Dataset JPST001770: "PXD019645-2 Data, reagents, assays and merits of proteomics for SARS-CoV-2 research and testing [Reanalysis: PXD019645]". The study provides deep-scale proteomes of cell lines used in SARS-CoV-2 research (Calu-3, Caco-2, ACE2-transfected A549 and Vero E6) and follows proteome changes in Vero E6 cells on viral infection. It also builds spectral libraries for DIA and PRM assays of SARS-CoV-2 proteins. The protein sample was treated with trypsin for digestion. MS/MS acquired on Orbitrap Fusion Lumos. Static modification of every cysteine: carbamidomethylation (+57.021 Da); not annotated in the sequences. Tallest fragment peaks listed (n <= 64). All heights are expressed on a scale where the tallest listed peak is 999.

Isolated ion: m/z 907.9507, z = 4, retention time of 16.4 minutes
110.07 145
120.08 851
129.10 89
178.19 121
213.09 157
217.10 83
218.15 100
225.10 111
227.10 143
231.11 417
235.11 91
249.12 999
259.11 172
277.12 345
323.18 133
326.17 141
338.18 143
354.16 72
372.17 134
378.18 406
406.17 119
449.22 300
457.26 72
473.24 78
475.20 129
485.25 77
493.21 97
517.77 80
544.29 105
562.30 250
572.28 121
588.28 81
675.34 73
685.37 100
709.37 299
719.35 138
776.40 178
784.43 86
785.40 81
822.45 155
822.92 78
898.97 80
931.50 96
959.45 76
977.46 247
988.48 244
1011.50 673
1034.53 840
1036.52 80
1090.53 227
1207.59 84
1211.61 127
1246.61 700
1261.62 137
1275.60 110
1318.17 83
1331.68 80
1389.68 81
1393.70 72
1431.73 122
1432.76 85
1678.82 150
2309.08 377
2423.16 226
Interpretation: EFFSLFSHIVLGDDPEVQHGKPDPDIFLACAK (90%)
Modifications: only the fixed ones | Molecular formula: C167H246N40O49S | Mass error: +0.8 ppm | Intensity explained: 72% | Bond coverage: 12 of 31 | Neutral mass: 3627.774 Da | Order not shown by the fragments: E1-F2, F3-L11, G12-D14, P15-H19, G20-K21, P22-D23, P24-D25, A31-K32
Explained peaks: y2 +AK (218.15) | y3 +C (378.18) | y4 +A (449.22) | y5 +L (562.30) | y6 +F (709.37) | y7 +I (822.45) | y9 +PD (1034.53) | y9++ (517.77) | y11 +PD (1246.61) | y13 +GK (1431.73) | y18++ (1011.50) | y21 +GDD (2309.08) | b2 +EF (277.12) | y1-H2O (129.10) | y15-H2O (1678.82) | b2-H2O (259.11) | b3-H2O (406.17) | b4-H2O (493.21) | b8-H2O (977.46) | b9-H2O (1090.53) | a2 (249.12) | DP internal (213.09) | FS-H2O internal (217.10) | SH internal (225.10) | PE internal (227.10) | FS internal (235.11) | HGK internal (323.18) | PEV internal (326.17) | SHI internal (338.18) | FSH internal (372.17) | PDIF internal (473.24) | LFSH internal (485.25) | imm(H) (110.07) | imm(F) (120.08)